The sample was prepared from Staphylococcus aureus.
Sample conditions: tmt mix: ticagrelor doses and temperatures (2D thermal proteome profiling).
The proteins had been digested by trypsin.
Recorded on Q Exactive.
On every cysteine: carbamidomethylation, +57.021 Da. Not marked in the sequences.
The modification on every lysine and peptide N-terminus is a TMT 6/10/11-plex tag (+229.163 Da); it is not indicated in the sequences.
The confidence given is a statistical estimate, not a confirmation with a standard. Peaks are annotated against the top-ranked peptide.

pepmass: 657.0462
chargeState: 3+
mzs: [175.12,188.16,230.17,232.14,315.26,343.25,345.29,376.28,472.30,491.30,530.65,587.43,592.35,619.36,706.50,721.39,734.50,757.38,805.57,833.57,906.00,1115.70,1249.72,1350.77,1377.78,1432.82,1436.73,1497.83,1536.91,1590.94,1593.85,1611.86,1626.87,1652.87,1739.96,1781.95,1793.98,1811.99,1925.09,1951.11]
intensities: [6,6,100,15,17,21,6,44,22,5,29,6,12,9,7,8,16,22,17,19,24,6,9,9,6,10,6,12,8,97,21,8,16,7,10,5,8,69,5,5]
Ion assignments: 376.28 [y1 +K] | 491.30 [y2 +D] | 592.35 [y3 +T] | 721.39 [y4 +E] | 1249.72 [y7 +GNK] | 1350.77 [y8 +T] | 1497.83 [y9 +F] | 1626.87 [y10 +E] | 343.25 [b1 +I] | 472.30 [b2 +E] | 619.36 [b3 +F] | 1377.78 [b8] | 1593.85 [b10 +TD] | 315.26 [a1] | 230.17 [cleaved tag]
Candidate: IEFTGNKETDK
Probability correct: 0.99
Modifications: only the fixed ones
Calculated mass: 1968.1136 Da
Intensity explained: 43%
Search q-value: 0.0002